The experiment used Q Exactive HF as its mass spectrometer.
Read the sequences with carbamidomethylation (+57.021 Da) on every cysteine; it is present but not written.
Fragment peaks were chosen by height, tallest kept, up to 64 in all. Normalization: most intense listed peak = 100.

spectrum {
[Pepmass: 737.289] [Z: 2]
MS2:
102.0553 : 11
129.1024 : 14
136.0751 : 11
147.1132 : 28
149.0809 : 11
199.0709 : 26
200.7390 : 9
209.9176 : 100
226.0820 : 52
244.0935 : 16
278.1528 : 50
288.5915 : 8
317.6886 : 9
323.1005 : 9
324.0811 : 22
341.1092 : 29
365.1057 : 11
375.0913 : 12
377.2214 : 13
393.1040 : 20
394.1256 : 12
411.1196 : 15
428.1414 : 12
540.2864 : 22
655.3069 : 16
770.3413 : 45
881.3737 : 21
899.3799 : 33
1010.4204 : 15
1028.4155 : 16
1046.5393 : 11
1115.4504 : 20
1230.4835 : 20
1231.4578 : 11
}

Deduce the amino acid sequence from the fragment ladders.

Neutral precursor mass: 1472.563 Da, from m/z 737.289 at charge 2+.

Stepping through the y ions from the C-terminus, beginning from water plus a proton (19.018):
y1 147.1132: +128.0954 = K
y2 278.1528: +131.0396 = M
y3 377.2214: +99.0686 = V
y4 540.2864: +163.0650 = Y
y5 655.3069: +115.0205 = D
y6 770.3413: +115.0344 = tentatively D
y7 899.3799: +129.0386 = E
y8 1028.4155: +129.0356 = E
y9 1115.4504: +87.0349 = S
y10 1230.4835: +115.0331 = D
From the final y ion to the full peptide (MH+): 243.09 = perhaps D + Q, or E + N, or G + W (order unknown)

Putting the steps together: {243.09}DSEE{115.0344}DYVMK. This is not a full sequence.

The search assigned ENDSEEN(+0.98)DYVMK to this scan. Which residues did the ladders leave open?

EN weighs 243.086, for the gap of 243.09.
N(+0.98) weighs 115.027, for the gap of 115.0344.
Total: 1472.561 Da calculated, 1472.563 Da from the precursor.

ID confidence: confident, 99%
Peak identities:
* 102.0553 = a1
* 129.1024 = y1-H2O
* 136.0751 = immonium Y
* 147.1132 = y1
* 226.0820 = b2-H2O
* 244.0935 = b2
* 278.1528 = y2
* 341.1092 = b3-H2O
* 377.2214 = y3
* 394.1256 = int(N(+0.98)DY)
* 428.1414 = b4-H2O
* 540.2864 = y4
* 655.3069 = y5
* 770.3413 = y6
* 881.3737 = y7-H2O
* 899.3799 = y7
* 1010.4204 = y8-H2O
* 1028.4155 = y8
* 1115.4504 = y9
* 1230.4835 = y10